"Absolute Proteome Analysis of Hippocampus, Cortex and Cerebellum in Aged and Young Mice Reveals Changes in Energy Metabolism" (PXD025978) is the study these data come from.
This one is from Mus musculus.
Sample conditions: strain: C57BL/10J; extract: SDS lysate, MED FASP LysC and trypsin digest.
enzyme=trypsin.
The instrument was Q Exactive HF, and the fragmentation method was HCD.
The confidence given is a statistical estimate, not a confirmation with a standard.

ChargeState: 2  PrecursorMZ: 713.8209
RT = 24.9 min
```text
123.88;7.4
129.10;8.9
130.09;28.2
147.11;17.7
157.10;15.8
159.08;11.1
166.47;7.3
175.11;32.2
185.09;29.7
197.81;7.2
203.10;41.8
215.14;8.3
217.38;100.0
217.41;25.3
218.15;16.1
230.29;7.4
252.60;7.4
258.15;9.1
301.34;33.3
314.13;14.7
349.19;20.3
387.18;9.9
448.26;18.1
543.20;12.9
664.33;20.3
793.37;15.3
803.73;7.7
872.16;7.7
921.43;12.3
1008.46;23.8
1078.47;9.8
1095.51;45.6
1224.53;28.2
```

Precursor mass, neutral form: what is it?
The calculation (m/z − 1.00728) × 2 returns 1425.627 Da.

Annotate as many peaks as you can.
y1-H2O (129.10), y1-NH3 (130.09), y1 (147.11), a2 (175.11), b2-H2O (185.09), b2 (203.10), y2 (218.15), b3-H2O (314.13), y3 (349.19), y4 (448.26), y6 (664.33), y7 (793.37), y8 (921.43), y9 (1008.46), b10 (1078.47), y10 (1095.51), y11 (1224.53)

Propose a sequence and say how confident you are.
TTESSQESEVMAK
ID confidence: 0.99
Other contenders: -

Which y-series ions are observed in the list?
y1, y2, y3, y4, y6, y7, y8, y9, y10 and y11.

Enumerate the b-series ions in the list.
b2 and b10.

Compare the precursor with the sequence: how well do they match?
Computed m/z 713.8219, giving -1.5 ppm error.